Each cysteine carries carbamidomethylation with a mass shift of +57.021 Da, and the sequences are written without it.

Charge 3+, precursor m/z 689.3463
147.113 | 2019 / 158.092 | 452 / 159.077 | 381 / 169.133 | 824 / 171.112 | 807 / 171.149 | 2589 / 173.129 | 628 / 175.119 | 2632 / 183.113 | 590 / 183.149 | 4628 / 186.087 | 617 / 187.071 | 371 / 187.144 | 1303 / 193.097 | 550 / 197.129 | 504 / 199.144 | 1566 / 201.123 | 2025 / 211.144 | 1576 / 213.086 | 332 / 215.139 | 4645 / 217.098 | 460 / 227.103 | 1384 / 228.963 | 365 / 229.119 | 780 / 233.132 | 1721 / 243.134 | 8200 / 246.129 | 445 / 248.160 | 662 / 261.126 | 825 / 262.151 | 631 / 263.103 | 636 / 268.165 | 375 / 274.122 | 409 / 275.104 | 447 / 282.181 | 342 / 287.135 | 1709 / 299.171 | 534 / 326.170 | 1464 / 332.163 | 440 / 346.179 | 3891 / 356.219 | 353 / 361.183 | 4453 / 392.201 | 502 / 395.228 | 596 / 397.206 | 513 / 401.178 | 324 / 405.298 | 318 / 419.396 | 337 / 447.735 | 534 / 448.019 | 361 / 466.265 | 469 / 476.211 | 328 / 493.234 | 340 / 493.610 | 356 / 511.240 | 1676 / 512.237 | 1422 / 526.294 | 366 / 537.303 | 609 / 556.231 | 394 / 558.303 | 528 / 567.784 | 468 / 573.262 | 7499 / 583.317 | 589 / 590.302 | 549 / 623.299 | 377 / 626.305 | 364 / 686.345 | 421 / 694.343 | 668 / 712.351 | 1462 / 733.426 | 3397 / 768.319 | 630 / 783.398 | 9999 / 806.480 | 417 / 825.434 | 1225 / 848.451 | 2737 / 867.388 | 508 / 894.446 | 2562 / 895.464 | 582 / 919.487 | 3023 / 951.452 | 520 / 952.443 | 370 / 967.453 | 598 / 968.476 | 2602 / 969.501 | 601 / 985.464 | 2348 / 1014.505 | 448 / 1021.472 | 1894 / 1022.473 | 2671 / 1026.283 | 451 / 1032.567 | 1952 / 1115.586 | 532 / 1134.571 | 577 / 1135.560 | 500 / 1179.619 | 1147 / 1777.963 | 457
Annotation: y1+ +R = 175.119, y3+ +GE = 361.183, y4+ +D = 476.211, y5+ +P = 573.262, y5++ = 287.135, y6+ +I = 686.345, y7+ +P = 783.398, y7++ = 392.201, y9+ +GQ = 968.476, b2+ +IP = 211.144, b7+ = 712.351, b8+ +L = 825.434, b9+ +C = 985.464, y1-NH3+ = 158.092, y5-NH3+ = 556.231, y9-NH3+ = 951.452, b7-H2O+ = 694.343, b9-H2O+ = 967.453, a2+ = 183.149, internal-IGQ = 299.171, internal-PEV = 326.170, internal-PEVA = 397.206, internal-PEVAD = 512.237
First choice: IPEVADSLCIGQPIPDGER (99%)
Modified residues: only the fixed ones; Formula: C88H144N24O31S; Mass error: +1.0 ppm; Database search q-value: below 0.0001; Source protein: Acetoacetyl-CoA synthetase (TRIADDRAFT_26822, B3RZ05); Position in protein: 557-575
Apparently also in the isolation window: VVM(ox)LADPVAAFTK (2+, m/z 689.38): y1+ = 147.113, b2+ = 199.144, y2+ = 248.160, b3+ = 346.179, y3+ = 395.228, y4+ = 466.265, y5+ = 537.303, y7+ = 733.426, y8+ = 848.451, y9+ = 919.487, y10+ = 1032.567

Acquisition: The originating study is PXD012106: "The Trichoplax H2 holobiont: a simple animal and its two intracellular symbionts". Source species: Trichoplax sp. H2. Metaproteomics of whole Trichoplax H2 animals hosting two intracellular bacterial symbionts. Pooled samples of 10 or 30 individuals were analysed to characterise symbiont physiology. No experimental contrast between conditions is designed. The proteins were cleaved with trypsin. MS/MS on Q Exactive, fragmentation by HCD.